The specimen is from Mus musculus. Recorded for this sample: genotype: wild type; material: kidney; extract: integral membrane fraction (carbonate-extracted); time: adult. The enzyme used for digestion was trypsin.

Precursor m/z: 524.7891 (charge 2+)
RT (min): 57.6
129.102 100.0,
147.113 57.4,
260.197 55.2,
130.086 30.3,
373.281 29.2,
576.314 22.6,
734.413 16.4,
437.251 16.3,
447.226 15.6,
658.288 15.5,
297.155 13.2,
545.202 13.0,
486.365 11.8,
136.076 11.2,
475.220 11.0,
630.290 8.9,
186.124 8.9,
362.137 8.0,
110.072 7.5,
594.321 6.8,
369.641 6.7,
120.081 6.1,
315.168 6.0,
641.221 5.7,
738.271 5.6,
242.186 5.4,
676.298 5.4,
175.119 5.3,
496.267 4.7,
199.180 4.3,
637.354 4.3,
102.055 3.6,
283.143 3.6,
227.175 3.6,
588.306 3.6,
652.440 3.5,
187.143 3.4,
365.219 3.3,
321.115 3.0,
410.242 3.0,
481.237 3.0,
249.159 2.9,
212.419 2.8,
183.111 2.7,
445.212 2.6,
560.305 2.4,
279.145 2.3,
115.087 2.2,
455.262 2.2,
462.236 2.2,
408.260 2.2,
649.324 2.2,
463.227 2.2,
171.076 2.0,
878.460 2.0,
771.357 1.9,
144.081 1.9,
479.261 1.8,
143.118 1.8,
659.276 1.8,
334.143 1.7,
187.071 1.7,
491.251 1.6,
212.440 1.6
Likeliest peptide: EGKPC(triox)IIIK, probability 90%
Modifications: trioxidation on C5
Calculated mass: 1047.5634 Da
Explained intensity: 68%
Bonds covered: 7 of 8
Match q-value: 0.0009
From protein: Sodium/potassium-transporting ATPase subunit beta-1 (Atp1b1, P14094)
Protein positions: 171-179
Stretches of unproven order: E1-G2
Labelled peaks:
  129.10 y1-18
  147.11 y1
  260.20 y2
  130.09 y1-17
  373.28 y3
  734.41 y6
  658.29 b6-18
  297.16 b3-18
  545.20 b5-18
  486.37 y4
  475.22 internal PC(triox)II
  186.12 internal GK
  362.14 internal PC(triox)I
  315.17 b3
  242.19 y2-18
  676.30 b6
  199.18 internal II-28
  637.35 y5
  102.06 a1
  227.18 internal II
  588.31 internal PC(triox)III
  659.28 b6-17
  187.07 b2
  491.25 internal C(triox)III